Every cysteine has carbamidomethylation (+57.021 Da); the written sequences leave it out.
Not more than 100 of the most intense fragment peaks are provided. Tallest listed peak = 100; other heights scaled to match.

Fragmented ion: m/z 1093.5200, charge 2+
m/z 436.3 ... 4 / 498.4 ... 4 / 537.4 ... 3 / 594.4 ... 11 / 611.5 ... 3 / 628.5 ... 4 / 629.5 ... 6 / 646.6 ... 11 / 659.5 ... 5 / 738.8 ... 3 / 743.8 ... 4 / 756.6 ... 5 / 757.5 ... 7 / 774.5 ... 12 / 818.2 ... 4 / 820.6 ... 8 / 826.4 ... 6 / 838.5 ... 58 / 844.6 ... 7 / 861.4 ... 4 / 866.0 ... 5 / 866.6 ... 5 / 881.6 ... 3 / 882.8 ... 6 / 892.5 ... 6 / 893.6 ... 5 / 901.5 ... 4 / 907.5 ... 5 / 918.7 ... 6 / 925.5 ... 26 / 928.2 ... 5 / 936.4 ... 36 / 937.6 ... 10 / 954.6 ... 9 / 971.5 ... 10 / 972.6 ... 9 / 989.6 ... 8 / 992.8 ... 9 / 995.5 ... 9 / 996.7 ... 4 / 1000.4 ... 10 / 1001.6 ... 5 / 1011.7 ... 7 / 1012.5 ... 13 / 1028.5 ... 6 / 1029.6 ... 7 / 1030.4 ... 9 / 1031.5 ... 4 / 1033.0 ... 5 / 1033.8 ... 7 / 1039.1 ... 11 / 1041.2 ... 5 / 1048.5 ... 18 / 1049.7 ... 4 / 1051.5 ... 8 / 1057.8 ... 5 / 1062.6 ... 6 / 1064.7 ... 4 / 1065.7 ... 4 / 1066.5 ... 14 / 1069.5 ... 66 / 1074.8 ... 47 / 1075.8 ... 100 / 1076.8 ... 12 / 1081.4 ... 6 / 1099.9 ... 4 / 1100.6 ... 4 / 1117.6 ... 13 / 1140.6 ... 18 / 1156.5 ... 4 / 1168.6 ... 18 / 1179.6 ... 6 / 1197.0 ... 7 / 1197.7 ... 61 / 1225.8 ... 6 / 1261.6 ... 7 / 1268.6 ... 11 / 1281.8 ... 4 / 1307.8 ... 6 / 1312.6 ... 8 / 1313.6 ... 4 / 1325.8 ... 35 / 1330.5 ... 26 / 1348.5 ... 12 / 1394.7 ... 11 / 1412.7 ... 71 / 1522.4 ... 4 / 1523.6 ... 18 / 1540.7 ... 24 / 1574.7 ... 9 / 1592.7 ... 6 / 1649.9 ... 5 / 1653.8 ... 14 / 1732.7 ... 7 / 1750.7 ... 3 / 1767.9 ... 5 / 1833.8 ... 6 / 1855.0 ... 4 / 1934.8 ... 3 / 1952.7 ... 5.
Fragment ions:
* 436.3 = y4
* 537.4 = y5
* 594.4 = y6
* 838.5 = y8
* 925.5 = y9
* 1012.5 = y10
* 1069.5 = y11
* 1140.6 = y12
* 1197.7 = y13
* 1268.6 = y14
* 1325.8 = y15
* 1412.7 = y16
* 1540.7 = y17
* 1653.8 = y18
* 1767.9 = y19
* 1855.0 = y20
* 928.2 = y20(2+)
* 646.6 = b6
* 774.5 = b7
* 861.4 = b8
* 989.6 = b10
* 1117.6 = b12
* 1261.6 = b14
* 1348.5 = b15
* 1592.7 = b17
* 1649.9 = b18
* 820.6 = y8-H2O
* 907.5 = y9-H2O
* 995.5 = y10-NH3
* 1051.5 = y11-H2O
* 1179.6 = y13-H2O
* 1394.7 = y16-H2O
* 628.5 = b6-H2O
* 629.5 = b6-NH3
* 756.6 = b7-H2O
* 757.5 = b7-NH3
* 844.6 = b8-NH3
* 901.5 = b9-NH3
* 971.5 = b10-H2O
* 1028.5 = b11-H2O
* 1029.6 = b11-NH3
* 1100.6 = b12-NH3
* 1156.5 = b13-H2O
* 1574.7 = b17-H2O
* 996.7 = y10-NH3 isotope
Assignment: SPFSNLQSGAGAGSSPFGTTTSK (99%)
Error: -1.5 ppm; Intensity explained: 53%; Cleavages seen: 16 of 22

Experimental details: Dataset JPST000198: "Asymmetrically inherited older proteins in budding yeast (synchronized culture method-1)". Taxon: Saccharomyces cerevisiae. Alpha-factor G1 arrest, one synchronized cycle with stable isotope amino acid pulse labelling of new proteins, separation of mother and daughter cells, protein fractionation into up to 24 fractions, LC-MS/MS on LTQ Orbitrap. Experimental condition: material: mother cells; treatment: alpha-factor synchronization; time: one cell cycle after G1 release; fraction: fraction 22. Digestion of the proteins employed trypsin. The measurements were made on LTQ Orbitrap. Fragment tolerance: 0.5 m/z.